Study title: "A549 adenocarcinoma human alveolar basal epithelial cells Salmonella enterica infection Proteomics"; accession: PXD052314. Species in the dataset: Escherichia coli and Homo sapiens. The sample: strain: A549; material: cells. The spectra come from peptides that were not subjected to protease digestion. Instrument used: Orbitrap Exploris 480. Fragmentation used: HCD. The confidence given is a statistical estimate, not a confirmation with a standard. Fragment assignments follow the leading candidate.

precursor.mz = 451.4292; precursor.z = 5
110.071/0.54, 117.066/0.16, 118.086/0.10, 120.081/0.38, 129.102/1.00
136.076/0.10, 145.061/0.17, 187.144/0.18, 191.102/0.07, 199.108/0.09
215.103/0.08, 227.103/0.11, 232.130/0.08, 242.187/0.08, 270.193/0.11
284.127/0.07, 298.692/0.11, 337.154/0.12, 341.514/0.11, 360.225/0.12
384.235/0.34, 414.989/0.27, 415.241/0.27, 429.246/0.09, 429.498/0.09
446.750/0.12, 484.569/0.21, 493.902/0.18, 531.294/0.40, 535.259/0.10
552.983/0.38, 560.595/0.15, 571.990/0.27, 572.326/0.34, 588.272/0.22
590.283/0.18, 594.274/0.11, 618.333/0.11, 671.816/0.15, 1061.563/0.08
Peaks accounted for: {"118.086": "y1", "232.130": "y2", "360.225": "y3", "270.193": "b2", "384.235": "b3", "618.333": "b5", "590.283": "b10^2", "671.816": "b11^2", "493.902": "b12^3", "560.595": "b14^3", "594.274": "b15^3", "215.103": "y2-NH3", "110.071": "imm. H", "120.081": "imm. F", "136.076": "imm. Y"}
Peptide call: RLNFSHGTHEYHAETIKNV
P(correct): 99%
Modified residues: none | Explained intensity: 35% | Cleavages seen: 11 of 18 | From protein: Pyruvate kinase PKM (PKM, P14618) | Taxon: Homo sapiens